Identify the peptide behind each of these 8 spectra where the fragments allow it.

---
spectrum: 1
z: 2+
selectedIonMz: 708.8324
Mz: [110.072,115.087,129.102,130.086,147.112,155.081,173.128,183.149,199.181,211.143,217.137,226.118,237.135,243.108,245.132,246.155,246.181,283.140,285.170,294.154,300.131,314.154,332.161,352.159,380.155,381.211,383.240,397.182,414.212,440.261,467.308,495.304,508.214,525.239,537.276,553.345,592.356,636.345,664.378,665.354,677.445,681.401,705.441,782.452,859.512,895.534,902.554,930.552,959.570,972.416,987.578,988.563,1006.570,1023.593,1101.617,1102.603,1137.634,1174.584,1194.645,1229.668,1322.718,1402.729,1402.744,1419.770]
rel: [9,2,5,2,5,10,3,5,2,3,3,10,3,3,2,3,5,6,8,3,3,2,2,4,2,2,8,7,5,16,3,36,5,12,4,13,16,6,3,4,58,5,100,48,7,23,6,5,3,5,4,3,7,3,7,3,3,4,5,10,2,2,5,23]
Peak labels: none
Candidate peptides: none found

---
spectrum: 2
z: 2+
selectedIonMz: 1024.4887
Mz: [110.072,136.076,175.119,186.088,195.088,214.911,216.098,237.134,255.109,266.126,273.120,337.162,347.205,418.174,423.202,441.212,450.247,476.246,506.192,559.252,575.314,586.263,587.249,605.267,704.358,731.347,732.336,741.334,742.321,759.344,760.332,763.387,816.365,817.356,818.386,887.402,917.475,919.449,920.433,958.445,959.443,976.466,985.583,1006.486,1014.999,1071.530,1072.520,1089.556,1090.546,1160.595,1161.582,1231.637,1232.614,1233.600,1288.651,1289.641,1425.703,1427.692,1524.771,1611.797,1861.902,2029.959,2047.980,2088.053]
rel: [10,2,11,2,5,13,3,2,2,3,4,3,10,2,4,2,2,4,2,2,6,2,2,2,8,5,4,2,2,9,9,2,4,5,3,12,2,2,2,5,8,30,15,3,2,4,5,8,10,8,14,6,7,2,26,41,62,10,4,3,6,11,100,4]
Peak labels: none
Candidate peptides: no reliable match

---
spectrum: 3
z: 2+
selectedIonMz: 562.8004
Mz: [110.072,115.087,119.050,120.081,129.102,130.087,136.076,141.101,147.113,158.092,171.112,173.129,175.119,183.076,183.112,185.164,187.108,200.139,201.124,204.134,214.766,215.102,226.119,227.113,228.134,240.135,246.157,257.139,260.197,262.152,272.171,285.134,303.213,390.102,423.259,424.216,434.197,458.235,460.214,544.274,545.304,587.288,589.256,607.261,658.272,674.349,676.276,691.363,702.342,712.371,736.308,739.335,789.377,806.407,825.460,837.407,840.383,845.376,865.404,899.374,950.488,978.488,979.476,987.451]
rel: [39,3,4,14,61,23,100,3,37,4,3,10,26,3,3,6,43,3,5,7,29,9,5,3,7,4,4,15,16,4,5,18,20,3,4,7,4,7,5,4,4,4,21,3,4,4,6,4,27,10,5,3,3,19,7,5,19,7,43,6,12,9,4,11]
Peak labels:
147.113	y1 +K
260.197	y2 +L
423.259	y3 +Y
460.214	b4
589.256	b5 +E
702.342	b6 +I
865.404	b7 +Y
978.488	b8 +L
129.102	y1-H2O
130.087	y1-NH3
227.113	b2-NH3
674.349	a6
837.407	a7
950.488	a8
136.076	Imm-Y
Candidate peptides:
#1 SRTDEIYLK, 85%
Theoretical neutral mass: 1123.5873 Da | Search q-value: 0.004

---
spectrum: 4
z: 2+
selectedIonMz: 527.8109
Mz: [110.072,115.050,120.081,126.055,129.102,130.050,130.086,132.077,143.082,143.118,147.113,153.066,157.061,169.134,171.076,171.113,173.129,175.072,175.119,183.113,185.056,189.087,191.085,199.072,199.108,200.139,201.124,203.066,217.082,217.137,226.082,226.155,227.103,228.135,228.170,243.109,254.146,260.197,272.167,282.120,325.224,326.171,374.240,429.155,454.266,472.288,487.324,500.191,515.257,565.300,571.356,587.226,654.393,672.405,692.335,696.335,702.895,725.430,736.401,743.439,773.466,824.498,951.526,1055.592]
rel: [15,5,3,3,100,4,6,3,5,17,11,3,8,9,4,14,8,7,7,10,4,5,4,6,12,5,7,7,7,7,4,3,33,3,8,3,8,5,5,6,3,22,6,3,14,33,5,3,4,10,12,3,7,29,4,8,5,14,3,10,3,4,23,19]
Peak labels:
147.113	y1 +K
260.197	y2 +L
374.240	y3 +N
487.324	y4 +I
326.171	b3 +LDP
129.102	y1-H2O
130.086	y1-NH3
201.124	a2
Candidate peptides:
#1 LDPELINLK, 80%

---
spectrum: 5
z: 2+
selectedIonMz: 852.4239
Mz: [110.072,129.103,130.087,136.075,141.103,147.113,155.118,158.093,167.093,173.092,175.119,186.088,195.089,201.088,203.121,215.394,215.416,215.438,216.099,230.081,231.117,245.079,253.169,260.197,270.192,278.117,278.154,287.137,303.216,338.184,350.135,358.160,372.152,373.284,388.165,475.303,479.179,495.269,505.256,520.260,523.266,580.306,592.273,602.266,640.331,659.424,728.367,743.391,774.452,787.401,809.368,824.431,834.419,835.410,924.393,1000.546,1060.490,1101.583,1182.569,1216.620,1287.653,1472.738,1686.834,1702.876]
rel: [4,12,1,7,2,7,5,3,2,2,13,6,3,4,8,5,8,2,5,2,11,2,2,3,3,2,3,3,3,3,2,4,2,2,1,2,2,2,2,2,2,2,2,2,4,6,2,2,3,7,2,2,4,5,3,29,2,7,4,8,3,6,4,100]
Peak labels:
147.113	y1 +K
303.216	y2 +R
475.303	y4 +TA
659.424	y6 +AL
774.452	y7 +D
1000.546	y9 +PE
1101.583	y10 +T
1216.620	y11 +D
1287.653	y12 +A
1472.738	y14 +AN
231.117	b2 +VM
602.266	b6
129.103	y1-H2O
130.087	y1-NH3
728.367	y14-NH3^2
203.121	a2
372.152	int(ANAD)
388.165	int(MANA)
Candidate peptides:
#1 VMANADTPEDALTARK selected as M+1, 90%
Theoretical neutral mass: 1701.8356 Da

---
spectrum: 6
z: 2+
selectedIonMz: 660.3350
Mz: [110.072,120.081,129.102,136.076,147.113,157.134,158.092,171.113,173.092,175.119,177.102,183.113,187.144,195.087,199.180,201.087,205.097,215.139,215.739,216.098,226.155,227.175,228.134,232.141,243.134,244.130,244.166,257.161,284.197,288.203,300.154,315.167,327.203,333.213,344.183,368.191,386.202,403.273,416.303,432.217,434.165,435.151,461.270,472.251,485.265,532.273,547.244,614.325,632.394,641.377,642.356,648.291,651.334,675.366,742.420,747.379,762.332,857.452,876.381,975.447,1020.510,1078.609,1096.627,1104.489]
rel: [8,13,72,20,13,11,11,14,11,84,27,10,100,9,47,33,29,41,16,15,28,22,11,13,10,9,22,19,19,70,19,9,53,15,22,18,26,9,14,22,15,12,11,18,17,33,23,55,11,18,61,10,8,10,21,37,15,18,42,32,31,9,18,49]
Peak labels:
175.119	y1 +R
288.203	y2 +L
614.325	y5 +PND
742.420	y6 +K
857.452	y7 +D
1020.510	y8 +Y
201.087	b2 +EA
300.154	b3 +V
158.092	y1-NH3
386.202	y3-NH3
173.092	a2
651.334	precursor-H2O^2
136.076	Imm-Y
Candidate peptides:
#1 EAVYDKPNDLR, 90%
Theoretical neutral mass: 1318.6517 Da | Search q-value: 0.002

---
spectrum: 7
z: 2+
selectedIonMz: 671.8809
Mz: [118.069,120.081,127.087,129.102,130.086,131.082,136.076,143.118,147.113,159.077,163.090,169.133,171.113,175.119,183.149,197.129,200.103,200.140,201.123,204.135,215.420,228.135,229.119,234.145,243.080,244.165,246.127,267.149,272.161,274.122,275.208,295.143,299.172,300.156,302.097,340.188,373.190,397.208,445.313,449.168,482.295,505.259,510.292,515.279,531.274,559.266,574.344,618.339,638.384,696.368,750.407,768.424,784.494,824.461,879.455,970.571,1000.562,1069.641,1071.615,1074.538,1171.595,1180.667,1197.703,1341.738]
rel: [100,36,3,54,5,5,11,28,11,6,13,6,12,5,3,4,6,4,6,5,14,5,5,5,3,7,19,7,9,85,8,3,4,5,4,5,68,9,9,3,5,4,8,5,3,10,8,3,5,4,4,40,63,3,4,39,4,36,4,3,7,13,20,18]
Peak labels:
147.113	y1 +K
244.165	y2 +P
1000.562	y9
1071.615	y10 +A
159.077	b2 +SA
272.161	b3 +L
531.274	b6 +ATS
129.102	y1-H2O
130.086	y1-NH3
131.082	a2
Candidate peptides:
#1 SALATSNVIELPK, 30%

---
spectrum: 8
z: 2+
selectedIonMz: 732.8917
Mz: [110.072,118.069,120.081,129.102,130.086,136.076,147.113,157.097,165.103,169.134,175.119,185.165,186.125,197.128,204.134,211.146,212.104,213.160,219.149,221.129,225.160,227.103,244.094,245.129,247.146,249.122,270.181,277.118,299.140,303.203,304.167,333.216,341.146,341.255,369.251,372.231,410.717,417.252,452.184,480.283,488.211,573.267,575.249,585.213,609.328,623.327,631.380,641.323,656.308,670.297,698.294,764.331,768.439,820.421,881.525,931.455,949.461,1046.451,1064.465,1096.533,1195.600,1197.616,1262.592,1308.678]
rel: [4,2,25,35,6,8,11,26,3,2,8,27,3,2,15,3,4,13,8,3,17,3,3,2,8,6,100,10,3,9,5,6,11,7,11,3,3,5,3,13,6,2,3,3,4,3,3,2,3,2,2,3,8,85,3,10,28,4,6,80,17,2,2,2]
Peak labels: none
Candidate peptides: no reliable match

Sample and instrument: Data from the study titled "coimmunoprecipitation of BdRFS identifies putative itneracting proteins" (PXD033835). Organism: Brachypodium distachyon. The enzyme used for digestion was trypsin. Acquired on Q Exactive HF. Fragment peaks have been charge-reduced to 1+ wherever their charge could be determined.